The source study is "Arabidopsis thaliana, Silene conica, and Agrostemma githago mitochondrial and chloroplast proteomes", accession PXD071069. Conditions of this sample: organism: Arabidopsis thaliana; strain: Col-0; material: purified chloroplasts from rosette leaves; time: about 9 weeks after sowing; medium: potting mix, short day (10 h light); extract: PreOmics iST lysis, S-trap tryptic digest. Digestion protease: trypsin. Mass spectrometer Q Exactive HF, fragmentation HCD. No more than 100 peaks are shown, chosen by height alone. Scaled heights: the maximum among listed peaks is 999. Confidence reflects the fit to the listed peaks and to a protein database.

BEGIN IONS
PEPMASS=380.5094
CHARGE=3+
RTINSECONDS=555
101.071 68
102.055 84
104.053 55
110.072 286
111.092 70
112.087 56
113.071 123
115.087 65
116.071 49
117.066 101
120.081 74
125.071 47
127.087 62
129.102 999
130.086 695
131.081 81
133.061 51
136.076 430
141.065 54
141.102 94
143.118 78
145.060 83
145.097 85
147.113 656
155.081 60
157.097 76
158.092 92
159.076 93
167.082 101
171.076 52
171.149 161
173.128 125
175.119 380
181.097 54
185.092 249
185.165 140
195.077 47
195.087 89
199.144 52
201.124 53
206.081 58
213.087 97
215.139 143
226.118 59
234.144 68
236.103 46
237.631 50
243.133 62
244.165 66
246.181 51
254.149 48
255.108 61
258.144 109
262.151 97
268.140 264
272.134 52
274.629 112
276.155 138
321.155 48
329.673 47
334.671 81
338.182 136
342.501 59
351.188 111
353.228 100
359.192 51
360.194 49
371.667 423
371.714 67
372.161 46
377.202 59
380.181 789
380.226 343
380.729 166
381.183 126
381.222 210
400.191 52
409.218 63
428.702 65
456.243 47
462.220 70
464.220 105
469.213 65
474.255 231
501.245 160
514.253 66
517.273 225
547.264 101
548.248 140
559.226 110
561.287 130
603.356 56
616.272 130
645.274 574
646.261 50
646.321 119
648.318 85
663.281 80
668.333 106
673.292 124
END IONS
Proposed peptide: DPAGMGHPTEK - 99%
Mods: none | Molecular formula: C47H74N14O17S | Calculated monoisotopic mass: 1138.5077 Da | Precursor error: -1.2 ppm | Matched intensity: 31% | Bond coverage: 8 of 10 | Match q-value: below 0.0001 | Precursor neutral mass: 1138.506 Da | Order taken from the database: D1-P2, G6-H7
Peak assignments: y1-18 at 129.102, y1-17 at 130.086, y1 at 147.113, imm(H) at 110.072, a2 at 185.092, y4 at 474.255, y2 at 276.155, y2-18 at 258.144, y6 at 668.333, y9^2 at 464.220, b2 at 213.087, imm(E) at 102.055, y6^2 at 334.671, y8^2 at 428.702, y3 at 377.202, internal PAG at 226.118, imm(M) at 104.053, y7^2 at 400.191, y3-18 at 359.192, y4^2 at 237.631, b2-18 at 195.077, y4-18 at 456.243